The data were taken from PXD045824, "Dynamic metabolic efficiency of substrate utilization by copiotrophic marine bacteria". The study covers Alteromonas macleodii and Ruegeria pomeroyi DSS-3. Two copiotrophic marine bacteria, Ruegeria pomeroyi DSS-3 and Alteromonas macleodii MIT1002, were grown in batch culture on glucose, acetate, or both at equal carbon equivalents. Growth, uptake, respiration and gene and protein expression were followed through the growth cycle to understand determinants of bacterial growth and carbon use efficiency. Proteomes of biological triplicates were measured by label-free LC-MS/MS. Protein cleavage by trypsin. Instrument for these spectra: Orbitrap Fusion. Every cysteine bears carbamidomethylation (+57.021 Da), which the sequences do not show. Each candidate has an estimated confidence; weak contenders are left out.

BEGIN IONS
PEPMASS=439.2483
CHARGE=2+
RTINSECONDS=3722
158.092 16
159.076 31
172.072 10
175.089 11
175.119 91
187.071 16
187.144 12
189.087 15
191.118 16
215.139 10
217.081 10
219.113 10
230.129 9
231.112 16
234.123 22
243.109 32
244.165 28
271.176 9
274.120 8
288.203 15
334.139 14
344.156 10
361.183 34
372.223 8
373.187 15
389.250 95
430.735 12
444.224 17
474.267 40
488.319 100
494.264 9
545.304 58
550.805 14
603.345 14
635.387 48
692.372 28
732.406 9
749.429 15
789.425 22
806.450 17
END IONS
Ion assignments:
mz,ion
175.12,y1
288.20,y2
389.25,y3
488.32,y4
635.39,y5
749.43,y6
806.45,y7
243.11,b3
158.09,y1-17
271.18,y2-17
372.22,y3-17
732.41,y6-17
789.43,y7-17
430.74,precursor-17^2
172.07,int GN
187.14,int TL-28
215.14,int TL
Proposed sequence: AGNFVTLR (secure, 99%)
Chemical formula: C39H64N12O11 | Monoisotopic mass: 876.4818 Da | Share of listed intensity explained: 54% | From protein: Arginine--tRNA ligase (argS, Q5LQI6) | Precursor neutral mass: 876.482 Da
Probably mixed in: DAFAIGER (2+, m/z 439.72): b2 187.07, b3 334.14, y3 361.18, y4 474.27, y5 545.30, y6 692.37